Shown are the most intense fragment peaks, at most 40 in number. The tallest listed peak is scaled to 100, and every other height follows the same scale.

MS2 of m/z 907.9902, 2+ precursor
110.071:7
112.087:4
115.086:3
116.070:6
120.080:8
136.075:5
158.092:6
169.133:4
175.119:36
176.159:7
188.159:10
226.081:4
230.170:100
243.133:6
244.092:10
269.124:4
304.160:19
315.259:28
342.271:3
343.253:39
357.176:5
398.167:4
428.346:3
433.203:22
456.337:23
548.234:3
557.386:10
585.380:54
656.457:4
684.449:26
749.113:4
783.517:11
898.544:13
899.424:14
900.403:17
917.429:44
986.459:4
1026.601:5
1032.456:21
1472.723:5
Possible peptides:
1. [+229.1629]-ILEVVN[+0.9840]QIQDEER (99%)
Mods: a TMT 6/10/11-plex tag on the N-terminus and deamidation on N6 | Monoisotopic mass: 1813.9624 Da | Explained intensity: 88% | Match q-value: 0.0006 | Protein match: Endonuclease domain-containing 1 protein (ENDOD1, O94919) | Organism: Homo sapiens
What each peak is: 112.087 R-NH3 immonium, 158.092 y1-NH3, 175.119 y1, 230.170 cleaved tag, 243.133 internal LE, 244.092 internal N[+0.9840]Q, 304.160 y2, 315.259 a1, 343.253 b1, 357.176 internal N[+0.9840]QI, 428.346 a2, 433.203 y3, 456.337 b2, 548.234 y4, 557.386 a3, 585.380 b3, 656.457 a4, 684.449 b4, 783.517 b5, 898.544 b6, 899.424 y7-H2O, 900.403 y7-NH3, 917.429 y7, 1026.601 b7, 1032.456 y8, 1472.723 y12

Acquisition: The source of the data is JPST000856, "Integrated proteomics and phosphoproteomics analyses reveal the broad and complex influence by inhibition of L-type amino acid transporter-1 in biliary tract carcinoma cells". The sample derives from Homo sapiens. Conditions of this sample: strain: KKU-100; material: biliary tract cancer cells; extract: whole proteome. For digestion, trypsin was used. The mass spectrometer was Q Exactive.